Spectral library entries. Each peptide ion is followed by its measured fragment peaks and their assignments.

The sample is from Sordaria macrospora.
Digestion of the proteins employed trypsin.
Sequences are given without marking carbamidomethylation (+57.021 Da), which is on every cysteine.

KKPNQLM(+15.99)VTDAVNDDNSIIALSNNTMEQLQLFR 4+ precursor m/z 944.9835
288.113 5
301.792 9
322.187 58 y2
399.159 4
435.271 72 y3
546.183 7
563.331 72 y4
586.308 4 b10^2
601.286 5
629.635 5 b17^3
629.959 5
676.413 54 y5
728.383 5 b13^2
804.475 53 y6
805.466 14
839.429 4 b7-NH3
843.915 4
856.462 4 b7
861.409 6
893.777 5
899.765 6
905.446 5
927.419 4
933.515 100 y7
936.432 6
986.479 5
992.478 7
992.989 11
1025.513 4
1034.755 7
1049.024 5
1055.539 9
1057.021 15 b19^2
1060.537 4
1064.552 82 y8
1080.537 6
1085.517 4
1088.556 4
1092.547 21 b20^2
1119.527 17
1141.068 4
1165.597 34 y9
1171.603 7 b10
1172.574 4
1225.640 7 b11-NH3
1242.636 26 b11
1279.641 34 y10
1341.711 32 b12
1376.652 7 y11-NH3
1393.678 38 y11
1462.705 6 y12-H2O
1463.669 26 y12-NH3
1480.717 51 y12
1594.784 5
1647.792 9 y14-NH3
1648.839 5
1777.902 6 y15
1868.869 57 b17-H2O
1886.880 49 b17
1965.957 12
1981.942 50 b18-H2O
1999.970 96 b18
2167.055 25 b20-NH3
2297.156 28 b21
Probability: 99%

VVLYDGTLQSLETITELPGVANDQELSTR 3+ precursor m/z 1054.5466
231.097 2 ET internal
254.149 2 PGV internal
298.175 3
312.228 4 b3
326.172 1
363.199 2 y3
427.216 1
476.286 2 y4
590.318 2 b5
605.328 1 y5
730.379 2 b7-H2O
733.385 6 y6
748.386 1 b7
843.468 1 b8-H2O
848.403 2 y7
861.466 2 b8
943.483 2
962.455 7 y8
989.526 2 b9
990.542 1
1033.493 16 y9
1040.525 1
1058.548 2 b10-H2O
1076.566 2 b10
1132.560 2 y10
1171.618 3 b11-H2O
1189.587 8 y11
1203.590 2
1268.625 1 y12-H2O
1269.618 3 y12-NH3
1270.598 2
1286.631 100 y12
1288.624 4
1318.682 4 b12
1399.719 9 y13
1401.722 6 b13-H2O
1419.751 1 b13
1420.729 1
1528.756 2 y14
1629.805 4 y15
Probability: 99%

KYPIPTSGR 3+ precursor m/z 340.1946
72.080 14
84.081 81 imm(K-NH3)
86.097 86 imm(L/I)
101.108 3 a1
110.071 3
115.086 9
120.081 10
126.451 3
129.102 51
136.076 74 imm(Y)
143.118 3
158.092 9 y1-NH3
159.113 24
171.113 12
175.118 15 y1
181.133 22
183.149 34 PI-CO internal
186.123 6
187.106 3
197.165 3
198.484 3
211.144 11 PI internal
215.114 3 y2-NH3
215.144 9
223.107 9
229.143 7
232.140 8 y2
233.127 8 YP-CO internal
237.657 13
244.128 6
247.143 11
251.102 3
259.140 8 y5^2
261.123 14 YP internal
264.170 4 a2
274.153 13 b2-H2O
275.138 18 b2-NH3
278.150 5
283.176 15
292.165 17 b2
319.172 40 y3
332.227 10
361.224 3 a3
372.192 12 b3-NH3
374.205 8 YPI internal
384.196 3
389.219 31 b3
402.210 5 y4-H2O
403.194 7 y4-NH3
406.242 11
407.188 7
420.220 59 y4
429.282 43
430.204 42
455.236 9
457.277 9
474.305 9 a4
485.273 12 b4-NH3
492.280 4
499.261 100 y5-H2O
500.319 8
502.304 24 b4
517.273 46 y5
670.426 25
Probability: 99%

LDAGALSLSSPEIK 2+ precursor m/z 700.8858
126.459 2
129.066 4 AG internal
130.086 2 y1-NH3
147.113 6 y1
155.082 4
157.134 2 AL-CO internal
183.113 6
185.128 2 AL internal
200.103 13 AGA internal
201.123 16 a2
227.102 8 PE internal
227.139 3
229.118 37 b2
242.149 3 GAL internal
244.093 13 DAG internal
255.134 4
260.197 12 y2
268.165 2
285.192 8
297.118 4
300.154 10 b3
301.792 2
311.171 7
313.185 5 AGAL internal
315.129 37 DAGA internal
326.170 4
339.166 5 b4-H2O
340.185 7 PEI internal
357.177 9 b4
365.182 4
382.208 7
383.193 6
400.219 12 a5
401.165 3 SSPE internal
410.203 7 b5-H2O
426.197 3
428.213 25 b5
450.272 2
486.293 42 y4
495.290 2
496.275 5
497.234 7
513.301 4 a6
515.248 2
539.284 2
541.297 2 b6
573.261 7
573.325 20 y5
583.276 2
607.308 2
610.317 6 b7-H2O
628.333 2 b7
660.356 41 y6
696.363 2
773.438 30 y7
842.450 5 y8-H2O
860.469 100 y8
861.483 2
955.532 3
973.550 65 y9
1044.602 14 y10
1101.616 25 y11
1172.650 16 y12
1287.664 9 y13
Probability: 99%

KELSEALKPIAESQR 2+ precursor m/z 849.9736
129.102 7
175.118 3 y1
240.133 4 b2-H2O
258.145 2 b2
288.119 2 SEA internal
353.219 3 b3-H2O
371.228 6 b3
390.208 9 y3
401.202 5 LSEA internal
440.252 2 b4-H2O
458.260 3 b4
514.285 2
519.253 2 y4
569.294 3 b5-H2O
587.302 8 b5
590.291 5 y5
630.344 3 a6
640.327 3 b6-H2O
658.340 11 b6
664.866 4 y12^2
703.375 2 y6
721.403 20 y13^2
743.432 5 a7
753.416 3 b7-H2O
771.425 25 b7
783.395 2 y7-NH3
785.923 10 y14^2
800.424 100 y7
817.895 3
881.499 1 b8-H2O
899.518 27 b8
928.518 39 y8
1041.606 24 y9
1109.656 1 b10
1112.641 27 y10
1241.682 11 y11
1309.761 4
1310.705 1 y12-H2O
1328.715 18 y12
1329.698 1
1441.797 6 y13
1524.807 1
1570.814 2
1680.922 27
Probability: 99%

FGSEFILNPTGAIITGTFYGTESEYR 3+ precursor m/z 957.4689
215.139 3 IT internal
221.128 3
242.114 6
283.144 3
292.129 4 b3
327.166 9 PTGA internal
338.182 18 y2
364.151 3 SEF internal
403.160 5 b4-H2O
412.254 5
421.172 8 b4
440.252 9 PTGAI internal
441.204 5
467.223 6 y3
516.242 3
526.297 3
534.255 3
537.262 3
540.243 3 a5
550.228 7 b5-H2O
553.335 6 PTGAII internal
554.257 23 y4
568.241 7 b5
653.330 4 a6
654.387 6
663.311 8 b6-H2O
667.378 10
681.324 13 b6
683.299 13 y5
749.391 3
768.417 3
776.393 4 b7-H2O
778.343 9
781.412 3
784.339 18 y6
794.419 17
823.357 4 y7-H2O
841.368 84 y7
873.412 5
891.424 18 b8-NH3
908.457 16 b8
953.483 3
986.411 7 y8-H2O
1004.431 100 y8
1145.567 4 b11-H2O
1151.500 39 y9
1163.590 7
1164.579 4
1216.587 6 b12-H2O
1218.578 3
1234.606 35 b12
1252.541 20 y10
1291.562 10 y11-H2O
1292.548 8 y11-NH3
1309.571 54 y11
1330.659 5 b13-NH3
1347.691 27 b13
1392.609 30 y12-H2O
1410.613 49 y12
1461.784 3
1505.694 9 y13-H2O
1506.682 10 y13-NH3
1523.696 20 y13
1619.768 4 y14-NH3
Probability: 99%